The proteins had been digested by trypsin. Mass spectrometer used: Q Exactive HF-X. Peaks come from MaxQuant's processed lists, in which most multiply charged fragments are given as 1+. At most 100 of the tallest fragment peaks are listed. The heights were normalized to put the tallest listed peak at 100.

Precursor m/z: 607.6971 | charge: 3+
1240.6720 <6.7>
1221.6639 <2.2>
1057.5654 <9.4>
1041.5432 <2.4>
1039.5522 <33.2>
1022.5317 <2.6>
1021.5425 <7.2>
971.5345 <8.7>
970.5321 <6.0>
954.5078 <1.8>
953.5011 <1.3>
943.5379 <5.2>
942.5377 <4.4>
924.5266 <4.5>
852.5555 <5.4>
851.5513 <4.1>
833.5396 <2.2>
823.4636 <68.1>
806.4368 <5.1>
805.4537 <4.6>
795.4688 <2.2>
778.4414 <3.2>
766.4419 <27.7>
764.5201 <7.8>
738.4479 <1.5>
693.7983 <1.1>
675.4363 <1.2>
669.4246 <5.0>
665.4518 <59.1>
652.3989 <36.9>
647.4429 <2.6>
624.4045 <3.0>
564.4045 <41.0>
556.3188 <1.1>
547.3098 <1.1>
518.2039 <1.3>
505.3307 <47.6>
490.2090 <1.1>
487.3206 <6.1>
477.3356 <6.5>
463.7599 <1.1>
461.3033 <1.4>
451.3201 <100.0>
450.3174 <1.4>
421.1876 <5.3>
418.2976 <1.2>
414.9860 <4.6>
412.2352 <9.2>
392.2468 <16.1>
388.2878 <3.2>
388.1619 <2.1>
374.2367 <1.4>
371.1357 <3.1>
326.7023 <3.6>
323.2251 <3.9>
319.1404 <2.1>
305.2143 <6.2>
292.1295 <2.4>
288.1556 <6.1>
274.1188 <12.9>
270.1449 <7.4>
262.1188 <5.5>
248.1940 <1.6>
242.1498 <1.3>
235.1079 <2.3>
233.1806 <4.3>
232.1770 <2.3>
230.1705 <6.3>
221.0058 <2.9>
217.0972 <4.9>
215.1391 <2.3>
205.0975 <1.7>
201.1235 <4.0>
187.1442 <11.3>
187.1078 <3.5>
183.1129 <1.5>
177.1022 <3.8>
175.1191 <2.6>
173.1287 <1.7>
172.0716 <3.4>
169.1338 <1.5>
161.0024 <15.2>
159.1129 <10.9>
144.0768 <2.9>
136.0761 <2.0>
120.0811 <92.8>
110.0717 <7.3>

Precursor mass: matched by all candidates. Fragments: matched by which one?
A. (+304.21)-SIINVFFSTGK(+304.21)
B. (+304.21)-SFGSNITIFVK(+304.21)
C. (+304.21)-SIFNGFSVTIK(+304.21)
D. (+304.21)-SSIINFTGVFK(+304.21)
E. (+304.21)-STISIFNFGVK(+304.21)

It is C, (+304.21)-SIFNGFSVTIK(+304.21). b and y ions matched: 3 for A, 2 for B, 12 for C, 2 for D and 2 for E.

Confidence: 0.99
Peaks accounted for: imm(F) at 120.0811, int. NG-CO at 144.0768, int. SV-CO at 159.1129, int. NG at 172.0716, int. VT-CO at 173.1287, int. GF-CO at 177.1022, int. VT-H2O at 183.1129, int. SV at 187.1078, int. TI-CO at 187.1442, int. VT at 201.1235, int. GF at 205.0975, int. TI at 215.1391, int. FS-H2O at 217.0972, int. FS at 235.1079, int. FN at 262.1188, int. SVT-H2O at 270.1449, int. GFS-H2O at 274.1188, int. SVT at 288.1556, int. GFS at 292.1295, whole tag at 305.2143, int. FNG at 319.1404, b1 at 392.2468, y1 at 451.3201, a2 at 477.3356, b2-H2O at 487.3206, b2 at 505.3307, y2 at 564.4045, a3 at 624.4045, y3-H2O at 647.4429, b3 at 652.3989, y3 at 665.4518, a4 at 738.4479, y4 at 764.5201, b4 at 766.4419, a5 at 795.4688, b5-H2O at 805.4537, b5-NH3 at 806.4368, b5 at 823.4636, y5-H2O at 833.5396, y5 at 851.5513, a6 at 942.5377, a6+i at 943.5379, b6-NH3 at 953.5011, b6 at 970.5321, b7-H2O at 1039.5522, b7 at 1057.5654